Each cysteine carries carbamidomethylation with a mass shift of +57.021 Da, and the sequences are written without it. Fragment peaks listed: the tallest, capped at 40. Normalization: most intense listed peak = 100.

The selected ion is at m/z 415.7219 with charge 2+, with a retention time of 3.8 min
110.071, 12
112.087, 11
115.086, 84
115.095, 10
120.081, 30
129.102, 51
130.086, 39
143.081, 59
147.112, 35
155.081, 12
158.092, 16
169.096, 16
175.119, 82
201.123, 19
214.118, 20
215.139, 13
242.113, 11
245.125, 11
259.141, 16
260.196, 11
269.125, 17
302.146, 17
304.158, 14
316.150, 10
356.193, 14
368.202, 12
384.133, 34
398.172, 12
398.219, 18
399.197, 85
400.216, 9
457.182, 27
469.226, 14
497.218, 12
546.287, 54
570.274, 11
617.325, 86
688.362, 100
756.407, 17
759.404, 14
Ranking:
1) AAAAELER [99%]
Chemical formula: C34H59N11O13
Calculated mass: 829.4294 Da
Error: -0.2 ppm
Matched intensity: 48%
Backbone bonds with an ion: 6 of 7
Observed mass: 829.429 Da
Fragment assignments:
112.09 immonium R-NH3
115.09 a2
143.08 b2
158.09 y1-NH3
175.12 y1
214.12 b3
304.16 y2
400.22 y3-NH3
546.29 y4
617.33 y5
688.36 y6
759.40 y7

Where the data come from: Cell line proteomes, likely fractionated for deep coverage and in part stable isotope labelled; LC-MS/MS on Orbitrap Fusion Lumos; reprocessed with MaxQuant. Digestion of the proteins employed trypsin. Recorded on Orbitrap Fusion Lumos.